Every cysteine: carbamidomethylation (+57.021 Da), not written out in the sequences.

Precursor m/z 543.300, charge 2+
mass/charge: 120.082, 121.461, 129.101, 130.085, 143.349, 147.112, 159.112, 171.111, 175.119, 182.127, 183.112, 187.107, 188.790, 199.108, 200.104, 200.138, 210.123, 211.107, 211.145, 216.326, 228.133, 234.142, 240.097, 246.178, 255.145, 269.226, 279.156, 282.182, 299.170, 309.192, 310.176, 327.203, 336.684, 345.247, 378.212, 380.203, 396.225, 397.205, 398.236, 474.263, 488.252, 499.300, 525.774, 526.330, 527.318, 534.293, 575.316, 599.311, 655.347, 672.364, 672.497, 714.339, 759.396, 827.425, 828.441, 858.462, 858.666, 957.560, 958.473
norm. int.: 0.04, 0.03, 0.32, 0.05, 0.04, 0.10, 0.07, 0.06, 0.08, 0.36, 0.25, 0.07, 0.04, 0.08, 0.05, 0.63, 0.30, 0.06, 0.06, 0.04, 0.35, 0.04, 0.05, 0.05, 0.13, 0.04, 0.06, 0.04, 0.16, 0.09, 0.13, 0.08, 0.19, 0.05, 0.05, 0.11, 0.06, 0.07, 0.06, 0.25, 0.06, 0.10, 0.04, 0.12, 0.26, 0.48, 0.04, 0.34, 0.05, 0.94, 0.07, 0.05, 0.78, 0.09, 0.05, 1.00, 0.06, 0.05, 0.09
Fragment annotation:
| m/z | ion |
|---|---|
| 175.119 | y1 +R |
| 474.263 | y4 +PTT |
| 575.316 | y5 +T |
| 672.364 | y6 +P |
| 336.684 | y6^2 |
| 759.396 | y7 +S |
| 380.203 | y7^2 |
| 858.462 | y8 +V |
| 228.133 | b2 +QV |
| 327.203 | b3 +V |
| 279.156 | y5-18^2 |
| 655.347 | y6-17 |
| 210.123 | b2-18 |
| 211.107 | b2-17 |
| 309.192 | b3-18 |
| 310.176 | b3-17 |
| 396.225 | b4-18 |
| 397.205 | b4-17 |
| 200.138 | a2 |
| 534.293 | precursor-18^2 |
| 159.112 | VS-28 internal |
| 171.111 | PT-28 internal |
| 187.107 | VS internal |
| 199.108 | PT internal |
Peptide candidates:
#1 QVVSPTPTTR [99%]
Monoisotopic mass: 1084.5877 Da
Share of listed intensity explained: 64%
Cleavages seen: 6 of 9
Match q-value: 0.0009
Neutral mass: 1084.585 Da
Stretches of unproven order: Q1-V2, P7-T9

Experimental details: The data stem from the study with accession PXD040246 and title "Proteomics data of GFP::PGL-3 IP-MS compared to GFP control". Origin (species): Caenorhabditis elegans. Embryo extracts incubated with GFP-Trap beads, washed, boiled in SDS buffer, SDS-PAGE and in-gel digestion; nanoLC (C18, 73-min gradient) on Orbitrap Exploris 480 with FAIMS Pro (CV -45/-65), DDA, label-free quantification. The protease used was trypsin. For these measurements the instrument was Orbitrap Exploris 480 and fragmentation was done by HCD.